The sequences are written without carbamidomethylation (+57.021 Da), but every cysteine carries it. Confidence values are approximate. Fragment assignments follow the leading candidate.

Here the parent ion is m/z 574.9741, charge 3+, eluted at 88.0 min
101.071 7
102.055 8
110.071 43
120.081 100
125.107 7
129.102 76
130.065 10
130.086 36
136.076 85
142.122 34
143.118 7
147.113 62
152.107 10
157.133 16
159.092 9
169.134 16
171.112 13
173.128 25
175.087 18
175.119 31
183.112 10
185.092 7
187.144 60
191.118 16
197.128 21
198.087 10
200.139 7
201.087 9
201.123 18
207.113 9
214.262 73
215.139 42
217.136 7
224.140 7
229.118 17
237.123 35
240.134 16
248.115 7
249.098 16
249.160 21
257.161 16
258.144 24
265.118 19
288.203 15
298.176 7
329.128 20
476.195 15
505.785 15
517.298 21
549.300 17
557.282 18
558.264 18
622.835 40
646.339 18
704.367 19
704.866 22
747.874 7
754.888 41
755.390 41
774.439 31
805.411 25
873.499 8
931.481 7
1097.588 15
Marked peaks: 120.081 F immonium, 136.076 Y immonium, 129.102 y1-H2O, 147.113 y1, 187.144 a2, 110.071 H immonium, 215.139 b2, 755.390 y12++ iso1, 754.888 y12++, 622.835 y10++, 130.086 y1-NH3, 237.123 internal-TY-CO, 774.439 y6, 805.411 y13++, 258.144 y2-NH3, 704.866 y11++ iso1, 517.298 y4, 197.128 b2-H2O, 704.367 y11++, 265.118 internal-TY, 646.339 y5, 549.300 y9++, 257.161 y2-H2O, 505.785 y8++, 1097.588 y9, 873.499 y7, 102.055 E immonium, 298.176 b3-H2O, 101.071 Q immonium
Possible peptides:
1. LTTYFSHVKEELQK	very strong
PTMs: none; Mass error: +0.9 ppm; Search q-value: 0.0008

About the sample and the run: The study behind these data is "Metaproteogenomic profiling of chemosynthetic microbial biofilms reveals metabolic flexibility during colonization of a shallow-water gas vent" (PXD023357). Sample conditions: organism: microbial mat metagenome (Epsilon- and Gammaproteobacteria); material: filamentous microbial biofilm; setting: shallow-water marine gas vent, about 3 m depth; extract: total protein, Laemmli buffer and urea, in-gel trypsin digest; method: label-free nanoLC-MS/MS, C18, Q Exactive HF, data-dependent acquisition. Enzyme: trypsin.